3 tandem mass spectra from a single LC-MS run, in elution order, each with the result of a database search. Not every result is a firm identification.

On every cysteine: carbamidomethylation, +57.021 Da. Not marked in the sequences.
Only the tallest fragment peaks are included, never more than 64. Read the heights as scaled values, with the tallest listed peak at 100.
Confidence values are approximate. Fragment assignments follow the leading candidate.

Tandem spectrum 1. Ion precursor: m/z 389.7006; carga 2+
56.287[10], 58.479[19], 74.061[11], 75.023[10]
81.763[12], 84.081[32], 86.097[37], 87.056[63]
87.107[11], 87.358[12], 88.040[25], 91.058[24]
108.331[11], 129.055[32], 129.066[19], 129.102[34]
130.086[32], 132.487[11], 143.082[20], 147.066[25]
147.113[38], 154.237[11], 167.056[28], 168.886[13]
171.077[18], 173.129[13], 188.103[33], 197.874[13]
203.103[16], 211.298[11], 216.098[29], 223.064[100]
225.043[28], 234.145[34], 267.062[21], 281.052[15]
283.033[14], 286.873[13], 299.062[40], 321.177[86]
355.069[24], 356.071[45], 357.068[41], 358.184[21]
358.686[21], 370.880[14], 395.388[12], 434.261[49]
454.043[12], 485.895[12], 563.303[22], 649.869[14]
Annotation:
- 147.113: y1
- 234.145: y2
- 321.177: y3
- 434.261: y4
- 563.303: y5
- 216.098: b2
- 129.102: y1-H2O
- 130.086: y1-NH3
- 87.056: a1
- 188.103: a2
- 74.061: immonium T
- 84.081: immonium K-NH3
- 86.097: immonium L/I
Sequence: NTEISSK (0.85)
Chemical formula: C31H55N9O14 | Backbone bonds with an ion: 5 of 6 | Neutral mass: 777.387 Da

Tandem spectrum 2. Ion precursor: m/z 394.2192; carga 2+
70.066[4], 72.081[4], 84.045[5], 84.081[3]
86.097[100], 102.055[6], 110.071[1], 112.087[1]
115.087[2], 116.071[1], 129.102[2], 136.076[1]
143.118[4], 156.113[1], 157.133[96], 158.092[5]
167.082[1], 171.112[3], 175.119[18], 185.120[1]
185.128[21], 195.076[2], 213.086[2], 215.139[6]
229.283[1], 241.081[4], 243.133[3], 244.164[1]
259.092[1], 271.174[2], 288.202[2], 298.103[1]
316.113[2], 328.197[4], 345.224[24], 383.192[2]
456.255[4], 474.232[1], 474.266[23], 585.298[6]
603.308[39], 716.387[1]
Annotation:
- 175.119: y1
- 288.202: y2
- 345.224: y3
- 474.266: y4
- 603.308: y5
- 716.387: y6
- 185.128: b2
- 158.092: y1-NH3
- 271.174: y2-NH3
- 328.197: y3-NH3
- 456.255: y4-H2O
- 585.298: y5-H2O
- 157.133: a2
- 143.118: int. GL-CO
- 171.112: int. GL
- 215.139: int. LE-CO
- 241.081: int. EE-H2O
- 243.133: int. LE
- 259.092: int. EE
- 298.103: int. EEG-H2O
- 316.113: int. EEG
- 84.045: immonium E-H2O
- 86.097: immonium L/I
- 102.055: immonium E
- 112.087: immonium R-NH3
Sequence: ALEEGLR (0.95)
Chemical formula: C33H58N10O12 | Backbone bonds with an ion: 6 of 6 | Neutral mass: 786.424 Da

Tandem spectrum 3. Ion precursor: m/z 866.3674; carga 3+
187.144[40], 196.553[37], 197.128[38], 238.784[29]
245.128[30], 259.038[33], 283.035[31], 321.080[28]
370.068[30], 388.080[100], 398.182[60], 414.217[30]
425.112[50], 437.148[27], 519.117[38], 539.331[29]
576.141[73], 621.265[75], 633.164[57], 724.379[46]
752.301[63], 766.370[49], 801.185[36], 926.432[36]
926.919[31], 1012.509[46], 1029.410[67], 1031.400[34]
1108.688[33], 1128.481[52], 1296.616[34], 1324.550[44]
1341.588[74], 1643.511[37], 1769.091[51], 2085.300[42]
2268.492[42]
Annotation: -
Sequence: unidentified
Neutral mass: 2596.080 Da

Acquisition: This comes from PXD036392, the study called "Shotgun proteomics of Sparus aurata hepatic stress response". Species: Sparus aurata. Sample details: material: liver; trial: overcrowding; time: 54 days. Proteins were subjected to digestion with trypsin. Acquisition was done on Q Exactive.